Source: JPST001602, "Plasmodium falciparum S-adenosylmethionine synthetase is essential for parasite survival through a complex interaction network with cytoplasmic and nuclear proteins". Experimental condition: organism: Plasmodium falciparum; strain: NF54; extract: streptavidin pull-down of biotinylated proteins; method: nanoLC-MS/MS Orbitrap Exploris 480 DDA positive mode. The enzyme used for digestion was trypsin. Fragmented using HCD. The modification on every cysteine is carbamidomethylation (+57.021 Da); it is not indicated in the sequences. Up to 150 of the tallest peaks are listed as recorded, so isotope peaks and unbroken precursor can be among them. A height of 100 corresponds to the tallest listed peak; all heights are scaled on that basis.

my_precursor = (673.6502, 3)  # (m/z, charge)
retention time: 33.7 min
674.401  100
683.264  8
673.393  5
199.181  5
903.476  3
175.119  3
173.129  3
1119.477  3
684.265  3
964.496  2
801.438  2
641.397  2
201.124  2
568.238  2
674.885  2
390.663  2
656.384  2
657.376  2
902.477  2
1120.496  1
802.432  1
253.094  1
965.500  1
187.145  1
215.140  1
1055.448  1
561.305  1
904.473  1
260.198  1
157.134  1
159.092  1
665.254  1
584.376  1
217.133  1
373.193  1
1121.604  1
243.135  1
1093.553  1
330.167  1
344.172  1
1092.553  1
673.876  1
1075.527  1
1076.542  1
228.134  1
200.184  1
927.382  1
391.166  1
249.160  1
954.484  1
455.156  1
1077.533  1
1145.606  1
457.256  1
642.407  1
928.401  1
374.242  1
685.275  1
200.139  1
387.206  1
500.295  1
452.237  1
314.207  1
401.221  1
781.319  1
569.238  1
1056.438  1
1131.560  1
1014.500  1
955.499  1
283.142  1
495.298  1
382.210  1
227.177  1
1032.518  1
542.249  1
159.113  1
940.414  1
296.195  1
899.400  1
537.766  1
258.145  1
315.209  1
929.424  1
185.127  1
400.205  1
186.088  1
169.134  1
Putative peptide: HDSDIDPFQYCGPLNIK (secure)
Calculated mass: 2017.9204 Da
Precursor mass error: +4.2 ppm
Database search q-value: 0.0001
Neutral mass: 2017.929 Da
Order not fixed by the main ion series: H1-D2, S3-D4, P13-L14, I16-K17
Peak annotations:
683.264,b6
684.265,b6 isotope
964.496,y8
801.438,y7
641.397,y6
568.238,b5
390.663,b7++
253.094,b2
965.500,y8 isotope
1055.448,b9
260.198,y2
665.254,b6-H2O
584.376,y5
1093.553,y9 isotope
1092.553,y9
1075.527,y9-NH3
927.382,b8
391.166,b7++ isotope
455.156,b4
928.401,b16-NH3++
374.242,y3
401.221,y7++
569.238,b5 isotope
382.210,internal-GPLN